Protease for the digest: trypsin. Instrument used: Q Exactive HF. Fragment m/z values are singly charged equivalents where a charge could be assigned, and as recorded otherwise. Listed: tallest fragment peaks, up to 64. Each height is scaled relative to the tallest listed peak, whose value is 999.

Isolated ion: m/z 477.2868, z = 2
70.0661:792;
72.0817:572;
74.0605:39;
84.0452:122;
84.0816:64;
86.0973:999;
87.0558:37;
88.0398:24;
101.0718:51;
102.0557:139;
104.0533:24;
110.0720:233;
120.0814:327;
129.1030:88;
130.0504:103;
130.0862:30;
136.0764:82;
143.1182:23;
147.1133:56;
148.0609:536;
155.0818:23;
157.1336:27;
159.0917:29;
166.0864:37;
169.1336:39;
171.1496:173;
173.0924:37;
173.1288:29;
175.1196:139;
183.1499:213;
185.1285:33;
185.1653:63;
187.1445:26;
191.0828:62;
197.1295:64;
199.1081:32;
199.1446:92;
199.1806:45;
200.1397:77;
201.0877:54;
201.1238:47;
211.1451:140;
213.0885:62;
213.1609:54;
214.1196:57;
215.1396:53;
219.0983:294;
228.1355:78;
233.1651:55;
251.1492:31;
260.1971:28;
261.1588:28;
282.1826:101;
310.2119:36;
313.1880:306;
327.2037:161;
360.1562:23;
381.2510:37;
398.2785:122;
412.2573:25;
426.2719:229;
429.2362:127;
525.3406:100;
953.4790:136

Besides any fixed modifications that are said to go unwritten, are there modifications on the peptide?
No, none.

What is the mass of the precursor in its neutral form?
The value is 952.559 Da, the product of (m/z − 1.00728) and 2.

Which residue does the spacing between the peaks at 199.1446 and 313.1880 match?
Difference 114.0434, in line with asparagine (N) (residue mass 114.0429).

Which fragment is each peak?
148.0609,y1
219.0983,y2
429.2362,y4
199.1446,b2
313.1880,b3
426.2719,b4
525.3406,b5
130.0504,y1-H2O
201.0877,y2-H2O
171.1496,a2
398.2785,a4
157.1336,IA-CO internal
169.1336,VP-CO internal
183.1499,PI-CO internal
185.1285,IA internal
185.1653,IV-CO internal
197.1295,VP internal
200.1397,NI-CO internal
211.1451,PI internal
213.1609,IV internal
214.1196,VN internal
228.1355,NI internal
282.1826,PIA internal
310.2119,IVP internal
327.2037,VNI internal
381.2510,VPIA internal
70.0661,P immonium
72.0817,V immonium
84.0452,E-H2O immonium
86.0973,L/I immonium
87.0558,N immonium
102.0557,E immonium

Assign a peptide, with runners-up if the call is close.
VVNIVPIAE (99%)

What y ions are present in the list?
y1, y2 and y4.

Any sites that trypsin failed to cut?
Count: 0.

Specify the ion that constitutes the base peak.
m/z 86.0973 is due to L/I immonium, that is, the immonium ion of leucine or isoleucine.

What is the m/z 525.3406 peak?
The ion b5 gives the peak at m/z 525.3406; it corresponds to the first 5 residues (VVNIV), charge 1+.